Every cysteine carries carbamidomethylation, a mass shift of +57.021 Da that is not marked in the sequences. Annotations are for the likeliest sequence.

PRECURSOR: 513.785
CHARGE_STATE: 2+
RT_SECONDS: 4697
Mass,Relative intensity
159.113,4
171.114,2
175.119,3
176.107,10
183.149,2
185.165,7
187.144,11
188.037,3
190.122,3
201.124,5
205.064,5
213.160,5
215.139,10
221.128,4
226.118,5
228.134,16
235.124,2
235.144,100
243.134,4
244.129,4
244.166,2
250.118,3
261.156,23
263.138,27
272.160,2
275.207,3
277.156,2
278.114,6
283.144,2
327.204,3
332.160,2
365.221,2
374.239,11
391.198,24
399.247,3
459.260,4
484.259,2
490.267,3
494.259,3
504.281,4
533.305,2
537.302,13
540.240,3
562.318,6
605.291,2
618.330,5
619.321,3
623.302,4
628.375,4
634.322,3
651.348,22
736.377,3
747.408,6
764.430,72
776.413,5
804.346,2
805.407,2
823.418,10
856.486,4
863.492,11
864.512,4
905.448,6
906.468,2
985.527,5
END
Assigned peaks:
261.156 y2 +NK
374.239 y3 +L
537.302 y4 +Y
651.348 y5 +N
764.430 y6 +I
863.492 y7 +V
263.138 b2 +YV
490.267 b4 +IN
244.129 y2-17
634.322 y5-17
747.408 y6-17
235.144 a2
185.165 internal VI-28
213.160 internal VI
228.134 internal IN
250.118 internal NY-28
277.156 internal YL
278.114 internal NY
327.204 internal VIN
391.198 internal INY
504.281 internal INYL
Top candidate: YVINYLNK [very high]
Modified residues: none | Monoisotopic mass: 1025.5546 Da | Protein: Riboflavin synthase (ribE, O67604) | Organism: Aquifex aeolicus | Neutral mass: 1025.555 Da | Residues the ladder does not order: N7-K8

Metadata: The sample comes from Aquifex aeolicus. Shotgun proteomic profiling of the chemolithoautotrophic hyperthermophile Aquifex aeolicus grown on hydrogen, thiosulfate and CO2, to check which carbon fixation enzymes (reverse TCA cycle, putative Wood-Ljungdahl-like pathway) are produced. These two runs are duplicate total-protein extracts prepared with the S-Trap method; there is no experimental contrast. Conditions of this sample: strain: VF5; material: cells; medium: SME mineral medium with H2/CO2 and thiosulfate; time: late exponential phase; extract: soluble fraction. Proteolysis was carried out with trypsin. Fragmentation: HCD; instrument: Q Exactive.